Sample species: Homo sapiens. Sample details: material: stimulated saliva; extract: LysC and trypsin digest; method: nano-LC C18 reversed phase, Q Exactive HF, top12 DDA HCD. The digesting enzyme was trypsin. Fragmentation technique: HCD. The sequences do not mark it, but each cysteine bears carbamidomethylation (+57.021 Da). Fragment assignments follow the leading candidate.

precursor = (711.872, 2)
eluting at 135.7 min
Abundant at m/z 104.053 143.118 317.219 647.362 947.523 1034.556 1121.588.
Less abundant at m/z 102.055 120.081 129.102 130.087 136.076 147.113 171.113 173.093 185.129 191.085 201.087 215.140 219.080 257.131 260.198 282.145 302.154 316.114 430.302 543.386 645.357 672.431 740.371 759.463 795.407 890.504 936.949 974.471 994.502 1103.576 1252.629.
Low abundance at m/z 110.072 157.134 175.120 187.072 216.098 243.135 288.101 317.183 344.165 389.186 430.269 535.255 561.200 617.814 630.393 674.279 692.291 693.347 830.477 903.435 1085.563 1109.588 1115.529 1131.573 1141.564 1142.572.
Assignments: 147.11 is y1 | 260.20 is y2 | 317.22 is y3 | 430.30 is y4 | 543.39 is y5 | 672.43 is y6 | 759.46 is y7 | 890.50 is y8 | 947.52 is y9 | 1034.56 is y10 | 1121.59 is y11 | 1252.63 is y12 | 171.11 is b2 | 302.15 is b3 | 389.19 is b4 | 129.10 is y1-H2O | 130.09 is y1-NH3 | 1103.58 is y11-H2O | 617.81 is y12-H2O^2+ | 143.12 is a2 | 191.09 is internal MS-CO | 215.14 is internal Q(+0.98)L-CO | 219.08 is internal MS | 243.14 is internal Q(+0.98)L | 104.05 is imm. M
Top candidate: GLMSSGMSQ(+0.98)LIGLK, confident
Bonds covered: 12 of 13; Observed mass: 1421.729 Da; Order taken from the database: G1-L2